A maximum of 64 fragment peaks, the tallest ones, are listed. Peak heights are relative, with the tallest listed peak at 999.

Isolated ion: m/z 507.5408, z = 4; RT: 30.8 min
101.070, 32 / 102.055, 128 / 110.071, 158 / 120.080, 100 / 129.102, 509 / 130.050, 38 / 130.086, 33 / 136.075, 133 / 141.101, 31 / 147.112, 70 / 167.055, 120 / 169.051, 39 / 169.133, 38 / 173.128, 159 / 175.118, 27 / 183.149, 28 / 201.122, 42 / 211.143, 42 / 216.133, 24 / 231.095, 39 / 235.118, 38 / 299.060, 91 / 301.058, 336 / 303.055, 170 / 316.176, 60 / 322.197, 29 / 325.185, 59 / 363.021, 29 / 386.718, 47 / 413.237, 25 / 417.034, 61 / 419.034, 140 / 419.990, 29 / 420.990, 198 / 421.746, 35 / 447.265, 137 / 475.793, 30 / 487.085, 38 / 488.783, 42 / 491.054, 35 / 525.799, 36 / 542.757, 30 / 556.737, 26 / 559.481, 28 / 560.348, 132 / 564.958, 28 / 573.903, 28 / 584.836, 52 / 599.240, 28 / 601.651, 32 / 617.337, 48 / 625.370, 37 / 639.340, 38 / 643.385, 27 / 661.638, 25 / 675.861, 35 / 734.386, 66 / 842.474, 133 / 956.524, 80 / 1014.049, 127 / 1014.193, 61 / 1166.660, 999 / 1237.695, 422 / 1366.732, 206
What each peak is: y(1) (147.11), y(5) (617.34), y(7) (842.47), y(7)^2 (421.75), y(8) (956.52), y(10) (1166.66), y(11) (1237.70), y(11)^3 (413.24), y(12) (1366.73), y(13)^2 (734.39), b(2) (235.12), b(4) (447.27), b(5) (560.35), y(1)-H2O (129.10), y(1)-NH3 (130.09), b(3)-H2O (316.18), b(6)-H2O (643.39), b(6)-H2O^2 (322.20), b(7)-H2O^2 (386.72), int PL-CO (183.15), int PL (211.14), int TE (231.10), int PLN (325.19), Imm-E (102.06), Imm-H (110.07)
Best hit: HPVLLTEAPLNPKANREK
Match probability: 0.99
Not ruled out: n/a
Molecular formula: C90H151N27O26
Theoretical neutral mass: 2026.1324 Da
Error: +0.9 ppm
Share of listed intensity explained: 58%
Backbone bonds with an ion: 10 of 17
Residues the ladder does not order: H1-P2, V3-L4, P9-L10, P12-K13, A14-E17

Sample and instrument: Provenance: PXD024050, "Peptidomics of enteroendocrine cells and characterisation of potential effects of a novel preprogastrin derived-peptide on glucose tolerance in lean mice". Sampled organism(s): Mus musculus. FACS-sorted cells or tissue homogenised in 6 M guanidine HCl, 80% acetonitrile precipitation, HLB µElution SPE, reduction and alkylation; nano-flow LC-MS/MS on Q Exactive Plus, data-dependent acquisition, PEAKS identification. Proteolytic digestion was not part of the sample preparation.